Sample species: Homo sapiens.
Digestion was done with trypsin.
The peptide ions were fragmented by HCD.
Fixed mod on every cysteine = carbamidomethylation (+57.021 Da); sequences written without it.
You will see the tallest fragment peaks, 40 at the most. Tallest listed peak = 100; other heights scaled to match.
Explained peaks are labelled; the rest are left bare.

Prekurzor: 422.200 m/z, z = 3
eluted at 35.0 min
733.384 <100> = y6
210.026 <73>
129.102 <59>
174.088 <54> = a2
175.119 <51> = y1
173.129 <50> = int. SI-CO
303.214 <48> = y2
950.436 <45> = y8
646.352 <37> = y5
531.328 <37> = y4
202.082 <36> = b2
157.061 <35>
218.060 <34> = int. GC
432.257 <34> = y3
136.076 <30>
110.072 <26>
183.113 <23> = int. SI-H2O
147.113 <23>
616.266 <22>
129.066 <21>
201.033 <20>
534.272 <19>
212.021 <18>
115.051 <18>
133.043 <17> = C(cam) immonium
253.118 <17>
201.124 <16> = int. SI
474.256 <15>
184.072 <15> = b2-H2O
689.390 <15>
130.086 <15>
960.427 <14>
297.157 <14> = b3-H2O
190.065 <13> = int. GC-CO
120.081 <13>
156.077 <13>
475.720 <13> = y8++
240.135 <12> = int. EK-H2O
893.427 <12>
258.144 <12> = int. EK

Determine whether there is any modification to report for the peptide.
No.

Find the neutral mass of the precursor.
1263.578 Da = 3 × (m/z − 1.00728).

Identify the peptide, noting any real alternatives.
NSIGCSDVEKR (probable)

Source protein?
PAX3- and PAX7-binding protein 1 (PAXBP1, Q9Y5B6), residues 866 to 876.

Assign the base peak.
m/z 733.384 is y6: the last 6 residues (SDVEKR), charge 1+.

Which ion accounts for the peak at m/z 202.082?
The peak at m/z 202.082 belongs to b2, i.e. the first 2 residues (NS), charge 1+.